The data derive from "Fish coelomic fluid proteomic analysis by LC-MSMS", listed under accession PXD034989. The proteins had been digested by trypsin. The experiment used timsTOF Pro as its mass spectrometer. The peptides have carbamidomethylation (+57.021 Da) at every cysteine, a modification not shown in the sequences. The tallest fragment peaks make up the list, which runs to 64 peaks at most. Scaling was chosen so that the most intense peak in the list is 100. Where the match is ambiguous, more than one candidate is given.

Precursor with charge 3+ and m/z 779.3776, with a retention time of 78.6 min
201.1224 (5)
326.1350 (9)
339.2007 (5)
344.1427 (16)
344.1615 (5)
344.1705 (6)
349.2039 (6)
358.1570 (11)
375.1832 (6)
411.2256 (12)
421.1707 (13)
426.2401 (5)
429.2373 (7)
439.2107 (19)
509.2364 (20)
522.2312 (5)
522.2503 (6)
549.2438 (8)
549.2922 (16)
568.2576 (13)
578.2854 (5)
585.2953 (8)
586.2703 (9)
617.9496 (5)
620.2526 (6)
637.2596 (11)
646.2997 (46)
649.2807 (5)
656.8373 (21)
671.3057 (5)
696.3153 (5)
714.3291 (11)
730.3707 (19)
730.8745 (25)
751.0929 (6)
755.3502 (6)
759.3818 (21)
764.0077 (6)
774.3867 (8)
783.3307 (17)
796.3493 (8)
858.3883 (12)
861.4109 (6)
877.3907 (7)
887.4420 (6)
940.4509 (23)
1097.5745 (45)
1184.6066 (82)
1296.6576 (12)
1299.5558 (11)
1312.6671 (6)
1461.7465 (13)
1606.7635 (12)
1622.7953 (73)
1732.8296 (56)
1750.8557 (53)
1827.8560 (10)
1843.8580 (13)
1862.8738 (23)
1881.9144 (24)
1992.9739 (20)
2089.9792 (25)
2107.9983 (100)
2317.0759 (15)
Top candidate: EVDLEQYFQSPLQLHCTTK, probability 99%
Molecular formula: C103H158N26O34S | Calculated mass: 2335.1154 Da | Error: -1.9 ppm | Explained intensity: 74% | Bonds covered: 14 of 18 | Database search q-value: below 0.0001 | Precursor neutral mass: 2335.111 Da
Ions assigned:
201.1224 → a2+
326.1350 → b3-H2O+
339.2007 → internal PLQ
344.1427 → b3+
349.2039 → y3+
358.1570 → internal DLE
421.1707 → internal EQY
439.2107 → b4-H2O+
509.2364 → y4+
549.2922 → y9++
568.2576 → b5-H2O+
586.2703 → b5+
646.2997 → y5+
656.8373 → y11++
696.3153 → b6-H2O+
714.3291 → b6+
730.3707 → y12++
730.8745 → y12++ isotope
759.3818 → y6+
877.3907 → b7+
887.4420 → y7+
940.4509 → y15++
1097.5745 → y9+
1184.6066 → y10+
1312.6671 → y11+
1622.7953 → y13+
1732.8296 → y14-H2O+
1750.8557 → y14+
1862.8738 → y15-NH3+
1992.9739 → y16+
2089.9792 → y17-H2O+
2107.9983 → y17+